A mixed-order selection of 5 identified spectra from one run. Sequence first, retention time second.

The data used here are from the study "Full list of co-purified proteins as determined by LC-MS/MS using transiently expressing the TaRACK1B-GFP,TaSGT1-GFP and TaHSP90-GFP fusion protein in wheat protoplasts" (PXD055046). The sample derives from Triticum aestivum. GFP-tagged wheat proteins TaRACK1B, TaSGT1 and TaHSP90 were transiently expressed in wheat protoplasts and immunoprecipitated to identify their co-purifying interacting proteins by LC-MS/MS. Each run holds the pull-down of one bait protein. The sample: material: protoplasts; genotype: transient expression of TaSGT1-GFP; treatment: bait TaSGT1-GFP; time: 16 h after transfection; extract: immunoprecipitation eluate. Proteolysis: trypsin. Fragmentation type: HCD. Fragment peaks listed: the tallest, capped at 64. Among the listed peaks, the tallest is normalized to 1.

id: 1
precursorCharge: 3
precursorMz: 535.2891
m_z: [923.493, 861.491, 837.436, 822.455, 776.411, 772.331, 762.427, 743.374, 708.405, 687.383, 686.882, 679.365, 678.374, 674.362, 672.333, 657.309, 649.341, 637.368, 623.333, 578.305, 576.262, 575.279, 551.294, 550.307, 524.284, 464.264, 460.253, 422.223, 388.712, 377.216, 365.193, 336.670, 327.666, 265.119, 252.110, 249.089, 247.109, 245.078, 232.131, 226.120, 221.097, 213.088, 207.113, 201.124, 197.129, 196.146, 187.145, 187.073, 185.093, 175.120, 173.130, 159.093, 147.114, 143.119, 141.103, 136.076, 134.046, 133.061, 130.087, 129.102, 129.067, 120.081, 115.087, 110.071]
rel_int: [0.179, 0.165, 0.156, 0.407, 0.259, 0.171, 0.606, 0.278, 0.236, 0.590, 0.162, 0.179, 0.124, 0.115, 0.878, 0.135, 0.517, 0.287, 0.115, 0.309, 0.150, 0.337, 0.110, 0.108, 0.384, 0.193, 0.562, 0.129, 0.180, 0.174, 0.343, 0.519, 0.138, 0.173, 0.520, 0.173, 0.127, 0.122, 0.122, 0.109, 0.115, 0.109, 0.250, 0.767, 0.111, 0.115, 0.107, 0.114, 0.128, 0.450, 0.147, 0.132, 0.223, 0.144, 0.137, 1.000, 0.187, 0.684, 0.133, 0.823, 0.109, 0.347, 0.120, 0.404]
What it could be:
1. AAAAHGVALVAPDTSPR [very high]
Assigned peaks: 110.071 is imm H | 115.087 is a2 | 175.120 is y1 | 327.666 is y6-H2O(2+) | 336.670 is y6(2+) | 365.193 is int. AHGV | 460.253 is y4 | 550.307 is a7 | 575.279 is y5 | 578.305 is b7 | 623.333 is b14(2+) | 649.341 is b8 | 672.333 is y6 | 743.374 is y7 | 762.427 is b9 | 861.491 is b10
RT (min): 26.8

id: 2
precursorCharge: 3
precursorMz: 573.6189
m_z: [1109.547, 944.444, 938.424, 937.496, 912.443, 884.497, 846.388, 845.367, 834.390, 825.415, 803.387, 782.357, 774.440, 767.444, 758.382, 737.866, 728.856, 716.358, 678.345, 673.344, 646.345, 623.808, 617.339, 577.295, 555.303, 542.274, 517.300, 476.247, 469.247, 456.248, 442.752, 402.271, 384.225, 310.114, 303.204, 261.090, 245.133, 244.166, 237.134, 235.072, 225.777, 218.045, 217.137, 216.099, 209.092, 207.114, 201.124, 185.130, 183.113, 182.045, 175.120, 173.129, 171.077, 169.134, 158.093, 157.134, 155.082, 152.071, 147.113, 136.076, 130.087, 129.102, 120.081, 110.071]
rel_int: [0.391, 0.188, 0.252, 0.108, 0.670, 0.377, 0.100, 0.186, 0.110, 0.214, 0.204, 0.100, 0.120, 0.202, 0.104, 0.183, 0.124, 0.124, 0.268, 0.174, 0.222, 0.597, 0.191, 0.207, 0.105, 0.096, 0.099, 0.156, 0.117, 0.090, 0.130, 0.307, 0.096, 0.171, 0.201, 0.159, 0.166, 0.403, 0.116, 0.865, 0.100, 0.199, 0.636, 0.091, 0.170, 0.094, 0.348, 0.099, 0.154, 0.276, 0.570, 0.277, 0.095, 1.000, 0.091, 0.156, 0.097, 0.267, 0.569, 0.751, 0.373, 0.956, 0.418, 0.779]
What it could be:
1. LMEVHGDYKEDVGVK [very high]
Assigned peaks: 110.071 is imm H | 129.102 is y1-H2O | 130.087 is y1-NH3 | 136.076 is imm Y | 147.113 is y1 | 217.137 is a2 | 245.133 is b2 | 303.204 is y3 | 310.114 is int. HGD | 402.271 is y4 | 469.247 is y8(2+) | 517.300 is y5 | 623.808 is y11(2+) | 646.345 is y6 | 673.344 is y12(2+) | 728.856 is y13-H2O(2+) | 737.866 is y13(2+) | 774.440 is y7 | 782.357 is b7 | 803.387 is y14(2+) | 937.496 is y8 | 1109.547 is y10
RT (min): 25.1

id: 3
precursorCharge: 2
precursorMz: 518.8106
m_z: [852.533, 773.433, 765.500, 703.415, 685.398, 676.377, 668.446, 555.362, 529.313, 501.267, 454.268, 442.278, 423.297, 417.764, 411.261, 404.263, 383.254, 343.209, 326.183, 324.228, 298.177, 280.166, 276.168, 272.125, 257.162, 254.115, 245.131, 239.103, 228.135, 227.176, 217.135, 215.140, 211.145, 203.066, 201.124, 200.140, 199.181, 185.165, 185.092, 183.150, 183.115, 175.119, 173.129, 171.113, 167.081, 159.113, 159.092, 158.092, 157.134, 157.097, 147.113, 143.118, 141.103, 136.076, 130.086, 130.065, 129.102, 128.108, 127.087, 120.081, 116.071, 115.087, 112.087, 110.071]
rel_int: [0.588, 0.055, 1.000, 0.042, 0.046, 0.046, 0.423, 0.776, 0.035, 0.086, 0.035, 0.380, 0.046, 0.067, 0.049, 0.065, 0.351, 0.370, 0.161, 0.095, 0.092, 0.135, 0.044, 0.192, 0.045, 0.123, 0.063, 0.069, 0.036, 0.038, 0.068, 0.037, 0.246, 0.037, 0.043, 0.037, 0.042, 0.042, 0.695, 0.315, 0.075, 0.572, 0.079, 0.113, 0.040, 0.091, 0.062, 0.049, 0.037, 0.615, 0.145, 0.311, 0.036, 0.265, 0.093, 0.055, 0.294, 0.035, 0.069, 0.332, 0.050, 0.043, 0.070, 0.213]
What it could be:
1. SPSPLLVPAR [very high]
Assigned peaks: 112.087 is imm R-NH3 | 157.097 is a2 | 158.092 is y1-NH3 | 167.081 is b2-H2O | 175.119 is y1 | 183.150 is int. PL-CO | 185.092 is b2 | 199.181 is int. LL-CO | 211.145 is int. PL | 227.176 is int. LL | 254.115 is b3-H2O | 272.125 is b3 | 280.166 is int. SPL-H2O | 298.177 is int. SPL | 324.228 is int. PLL | 326.183 is y3-NH3 | 343.209 is y3 | 383.254 is y7(2+) | 411.261 is int. SPLL | 417.764 is y8-H2O(2+) | 423.297 is int. PLLV | 442.278 is y4 | 555.362 is y5 | 668.446 is y6 | 765.500 is y7 | 852.533 is y8
RT (min): 34.2

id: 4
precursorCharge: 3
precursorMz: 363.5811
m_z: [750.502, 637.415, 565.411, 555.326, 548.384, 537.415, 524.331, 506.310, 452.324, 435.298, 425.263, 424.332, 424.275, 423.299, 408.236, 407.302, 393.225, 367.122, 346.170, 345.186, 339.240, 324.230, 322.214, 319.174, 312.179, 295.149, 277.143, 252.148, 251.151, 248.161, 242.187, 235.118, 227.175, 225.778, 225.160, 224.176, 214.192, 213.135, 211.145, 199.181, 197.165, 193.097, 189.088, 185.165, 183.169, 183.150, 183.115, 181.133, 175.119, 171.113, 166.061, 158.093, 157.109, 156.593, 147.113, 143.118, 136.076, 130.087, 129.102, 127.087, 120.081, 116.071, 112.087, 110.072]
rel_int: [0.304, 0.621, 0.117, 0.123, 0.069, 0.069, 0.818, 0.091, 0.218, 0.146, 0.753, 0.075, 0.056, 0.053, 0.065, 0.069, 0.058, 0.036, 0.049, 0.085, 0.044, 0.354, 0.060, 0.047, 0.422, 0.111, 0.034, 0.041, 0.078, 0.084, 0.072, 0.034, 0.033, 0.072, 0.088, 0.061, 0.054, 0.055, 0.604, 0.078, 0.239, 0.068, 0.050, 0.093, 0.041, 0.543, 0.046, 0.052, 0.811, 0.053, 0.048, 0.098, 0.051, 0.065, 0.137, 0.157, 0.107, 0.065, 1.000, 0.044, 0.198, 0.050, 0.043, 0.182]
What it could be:
1. KLPLIVLHR [very high]
Assigned peaks: 110.072 is imm H | 112.087 is imm R-NH3 | 156.593 is y2(2+) | 157.109 is y1-H2O | 158.093 is y1-NH3 | 175.119 is y1 | 183.150 is int. LP-CO | 199.181 is int. LI-CO | 211.145 is int. LP | 213.135 is y3(2+) | 214.192 is a2 | 224.176 is b2-H2O | 225.160 is b2-NH3 | 227.175 is int. LI | 242.187 is b2 | 251.151 is int. LH | 295.149 is y2-NH3 | 312.179 is y2 | 322.214 is b3-NH3 | 324.230 is b6-NH3(2+) | 339.240 is b3 | 408.236 is y3-NH3 | 423.299 is int. PLIV | 424.332 is a4 | 425.263 is y3 | 435.298 is b4-NH3 | 452.324 is b4 | 524.331 is y4 | 537.415 is a5 | 548.384 is b5-NH3 | 565.411 is b5 | 637.415 is y5 | 750.502 is y6
RT (min): 29.5

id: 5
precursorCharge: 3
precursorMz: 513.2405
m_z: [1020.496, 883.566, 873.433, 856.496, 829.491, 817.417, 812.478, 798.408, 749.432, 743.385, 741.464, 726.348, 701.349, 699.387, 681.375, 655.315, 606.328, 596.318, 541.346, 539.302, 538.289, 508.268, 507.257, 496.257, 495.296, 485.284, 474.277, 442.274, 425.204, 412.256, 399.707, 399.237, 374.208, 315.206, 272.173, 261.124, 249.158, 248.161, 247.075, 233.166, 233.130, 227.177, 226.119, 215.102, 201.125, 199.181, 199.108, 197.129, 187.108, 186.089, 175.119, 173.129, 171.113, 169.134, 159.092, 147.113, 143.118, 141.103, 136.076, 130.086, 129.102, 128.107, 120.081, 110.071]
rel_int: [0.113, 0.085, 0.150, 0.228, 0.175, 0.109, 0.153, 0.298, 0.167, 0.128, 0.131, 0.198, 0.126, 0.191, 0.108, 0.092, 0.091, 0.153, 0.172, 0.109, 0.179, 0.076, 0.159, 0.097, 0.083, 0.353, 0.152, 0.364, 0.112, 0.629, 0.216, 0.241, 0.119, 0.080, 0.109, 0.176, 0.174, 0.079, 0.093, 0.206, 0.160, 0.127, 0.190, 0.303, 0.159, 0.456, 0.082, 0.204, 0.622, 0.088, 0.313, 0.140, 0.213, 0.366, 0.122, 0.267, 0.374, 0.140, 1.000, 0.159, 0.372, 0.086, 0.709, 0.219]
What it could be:
1. VTDMAFFAEDVHR [very high]
Assigned peaks: 110.071 is imm H | 120.081 is imm F | 173.129 is a2 | 175.119 is y1 | 201.125 is b2 | 508.268 is y4-H2O | 655.315 is y5 | 726.348 is y6 | 873.433 is y7 | 1020.496 is y8
RT (min): 41.0